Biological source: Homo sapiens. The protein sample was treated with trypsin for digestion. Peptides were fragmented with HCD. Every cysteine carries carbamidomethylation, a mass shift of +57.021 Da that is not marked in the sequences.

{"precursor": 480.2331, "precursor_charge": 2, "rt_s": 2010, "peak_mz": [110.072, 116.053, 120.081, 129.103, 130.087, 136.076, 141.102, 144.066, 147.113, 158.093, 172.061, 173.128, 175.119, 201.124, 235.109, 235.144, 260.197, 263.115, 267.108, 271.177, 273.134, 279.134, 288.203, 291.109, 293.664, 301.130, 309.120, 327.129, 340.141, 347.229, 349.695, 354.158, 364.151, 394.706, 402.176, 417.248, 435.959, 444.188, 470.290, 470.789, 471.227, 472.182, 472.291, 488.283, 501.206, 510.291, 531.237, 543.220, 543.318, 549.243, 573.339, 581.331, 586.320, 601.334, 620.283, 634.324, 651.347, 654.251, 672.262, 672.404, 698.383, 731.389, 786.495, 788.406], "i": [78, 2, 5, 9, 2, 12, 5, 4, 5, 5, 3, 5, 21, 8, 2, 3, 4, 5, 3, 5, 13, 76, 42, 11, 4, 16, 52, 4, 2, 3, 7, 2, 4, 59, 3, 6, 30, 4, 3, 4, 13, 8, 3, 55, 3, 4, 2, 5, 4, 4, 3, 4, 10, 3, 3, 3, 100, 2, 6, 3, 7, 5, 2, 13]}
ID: (+42.01)-EHYAELR
Est. probability: 99%
Close rivals: -
Theoretical neutral mass: 958.4508 Da
Bonds covered: 6 of 6
Source protein: Nucleoside diphosphate kinase 3 (NME3, Q13232)
Residues: 67-73
Organism: Homo sapiens
Precursor neutral mass: 958.452 Da
Annotation: imm. H at 110.072 | imm. Y at 136.076 | a1 at 144.066 | y1-NH3 at 158.093 | b1 at 172.061 | y1 at 175.119 | YA internal at 235.109 | y2-NH3 at 271.177 | HY-CO internal at 273.134 | y2 at 288.203 | b2-H2O at 291.109 | HY internal at 301.130 | b2 at 309.120 | YAE internal at 364.151 | y6 2+ at 394.706 | y3 at 417.248 | a3 at 444.188 | parent-H2O 2+ at 471.227 | b3 at 472.182 | y4 at 488.283 | HYAE internal at 501.206 | b4 at 543.220 | y5-NH3 at 634.324 | y5 at 651.347 | b5-H2O at 654.251 | b5 at 672.262 | y6 at 788.406